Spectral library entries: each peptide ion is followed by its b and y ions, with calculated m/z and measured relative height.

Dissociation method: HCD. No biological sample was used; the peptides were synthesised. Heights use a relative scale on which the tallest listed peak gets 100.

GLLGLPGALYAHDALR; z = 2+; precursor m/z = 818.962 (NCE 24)
#1 171.11   2 (b2)
#2 284.20   3 (b3)
#3 341.22   24 (b4)
#4 359.24   2 (y3)
#5 454.30   22 (b5)
#6 474.27   2 (y4)
#7 551.36   1 (b6)
#8 592.31   66 (y11^2)
#9 611.33   3 (y5)
#10 648.86   5 (y12^2)
#11 677.37   10 (y13^2)
#12 679.41   2 (b8)
#13 682.36   4 (y6)
#14 733.91   10 (y14^2)
#15 792.50   2 (b9)
#16 845.43   6 (y7)
#17 958.51   6 (y8)
#18 1029.55   2 (y9)
#19 1086.57   4 (y10)
#20 1183.62   100 (y11)
#21 1278.68   1 (b13)
#22 1296.71   2 (y12)
#23 1353.73   4 (y13)

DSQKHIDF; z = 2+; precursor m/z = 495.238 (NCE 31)
#1 166.09   23 (y1)
#2 203.07   8 (b2)
#3 281.11   43 (y2)
#4 298.64   8 (b5^2)
#5 331.12   2 (b3)
#6 355.19   24 (b6^2)
#7 394.21   8 (y6^2)
#8 412.70   100 (b7^2)
#9 437.72   25 (y7^2)
#10 459.22   3 (b4)
#11 531.26   10 (y4)
#12 596.28   18 (b5)
#13 659.35   17 (y5)
#14 709.36   25 (b6)
#15 787.41   6 (y6)
#16 824.39   7 (b7)
#17 874.44   2 (y7)

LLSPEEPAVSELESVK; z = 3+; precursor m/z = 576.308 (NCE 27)
#1 147.11   7 (y1)
#2 333.21   9 (y3)
#3 396.21   11 (y7^2)
#4 445.75   12 (y8^2)
#5 462.26   12 (y4)
#6 529.79   5 (y10^2)
#7 575.34   27 (y5)
#8 669.35   10 (b6)
#9 704.38   22 (y6)
#10 791.41   100 (y7)
#11 837.44   22 (b8)
#12 890.48   18 (y8)
#13 936.50   4 (b9)

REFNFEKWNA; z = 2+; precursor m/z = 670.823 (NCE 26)
#1 204.10   16 (y2)
#2 286.15   3 (b2)
#3 390.18   26 (y3)
#4 412.19   5 (b6^2)
#5 433.22   5 (b3)
#6 476.24   4 (b7^2)
#7 518.27   14 (y4)
#8 547.26   11 (b4)
#9 569.28   80 (b8^2)
#10 626.30   50 (b9^2)
#11 647.31   5 (y5)
#12 694.33   23 (b5)
#13 823.37   80 (b6)
#14 951.47   100 (b7)
#15 1137.55   19 (b8)

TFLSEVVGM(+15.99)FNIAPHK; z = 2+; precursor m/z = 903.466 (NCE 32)
#1 147.11   8 (y1)
#2 249.12   91 (b2)
#3 284.17   23 (y2)
#4 362.21   25 (b3)
#5 381.22   100 (y3)
#6 449.24   8 (b4)
#7 452.26   32 (y4)
#8 487.25   6 (y8^2)
#9 565.35   5 (y5)
#10 578.28   11 (b5)
#11 677.35   14 (b6)
#12 679.39   12 (y6)
#13 776.42   5 (b7)
#14 826.46   15 (y7)
#15 973.49   7 (y8)
#16 980.48   4 (b9)
#17 1030.51   61 (y9)
#18 1129.58   40 (y10)
#19 1228.65   18 (y11)
#20 1357.69   9 (y12)
#21 1444.73   11 (y13)

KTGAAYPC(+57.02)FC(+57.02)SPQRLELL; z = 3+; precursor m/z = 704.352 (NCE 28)
#1 132.10   34 (y1)
#2 245.19   43 (y2)
#3 425.20   8 (b8^2)
#4 429.25   11 (b5)
#5 434.77   18 (y7^2)
#6 478.28   3 (y8^2)
#7 498.73   4 (b9^2)
#8 578.75   6 (b10^2)
#9 592.31   52 (b6)
#10 622.27   5 (b11^2)
#11 643.41   7 (y5)
#12 689.36   4 (b7)
#13 760.37   9 (y12^2)
#14 771.47   4 (y6)
#15 812.87   12 (b14^2)
#16 849.39   20 (b8)
#17 868.53   41 (y7)
#18 933.93   100 (b16^2)
#19 955.56   22 (y8)
#20 990.48   38 (b17^2)
#21 991.98   7 (y17^2)
#22 996.46   11 (b9)
#23 1115.59   12 (y9)
#24 1243.52   4 (b11)

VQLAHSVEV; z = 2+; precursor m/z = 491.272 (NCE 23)
#1 118.09   42 (y1)
#2 228.13   72 (b2)
#3 247.13   15 (y2)
#4 318.68   3 (b6^2)
#5 341.22   9 (b3)
#6 368.21   7 (b7^2)
#7 412.26   2 (b4)
#8 432.73   72 (b8^2)
#9 433.23   33 (y4)
#10 441.74   11 (y8^2)
#11 549.31   6 (b5)
#12 570.29   9 (y5)
#13 636.35   8 (b6)
#14 641.33   18 (y6)
#15 735.41   41 (b7)
#16 754.41   100 (y7)
#17 864.46   73 (b8)
#18 882.47   14 (y8)

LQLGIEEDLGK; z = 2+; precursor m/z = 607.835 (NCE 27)
#1 147.11   2 (y1)
#2 204.13   3 (y2)
#3 242.15   84 (b2)
#4 317.22   5 (y3)
#5 355.23   10 (b3)
#6 412.26   4 (b4)
#7 432.25   3 (y4)
#8 487.26   3 (y9^2)
#9 525.34   2 (b5)
#10 551.29   5 (y10^2)
#11 561.29   5 (y5)
#12 690.33   19 (y6)
#13 803.41   8 (y7)
#14 860.44   54 (y8)
#15 898.45   1 (b8)
#16 973.52   100 (y9)
#17 1101.58   2 (y10)

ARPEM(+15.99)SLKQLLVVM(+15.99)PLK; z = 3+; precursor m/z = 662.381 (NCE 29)
#1 147.11   12 (y1)
#2 228.15   16 (b2)
#3 252.65   2 (y4^2)
#4 260.20   9 (y2)
#5 302.18   7 (y5^2)
#6 325.20   7 (b3)
#7 351.71   7 (y6^2)
#8 357.25   17 (y3)
#9 408.26   23 (y7^2)
#10 454.24   3 (b4)
#11 464.80   12 (y8^2)
#12 465.25   8 (b8^2)
#13 504.29   38 (y4)
#14 528.83   8 (y9^2)
#15 529.28   20 (b9^2)
#16 585.82   10 (b10^2)
#17 592.88   3 (y10^2)
#18 601.28   6 (b5)
#19 603.35   45 (y5)
#20 642.36   13 (b11^2)
#21 649.42   7 (y11^2)
#22 688.31   4 (b6)
#23 691.89   6 (b12^2)
#24 692.93   5 (y12^2)
#25 702.42   17 (y6)
#26 741.43   4 (b13^2)
#27 801.39   15 (b7)
#28 814.95   4 (b14^2)
#29 815.51   100 (y7)
#30 830.97   14 (y14^2)
#31 879.50   23 (y15^2)
#32 920.02   4 (b16^2)
#33 928.59   14 (y8)
#34 929.49   5 (b8)
#35 957.55   12 (y16^2)
#36 1056.65   11 (y9)
#37 1170.63   4 (b10)
#38 1283.71   6 (b11)
#39 1297.83   3 (y11)
#40 1382.78   3 (b12)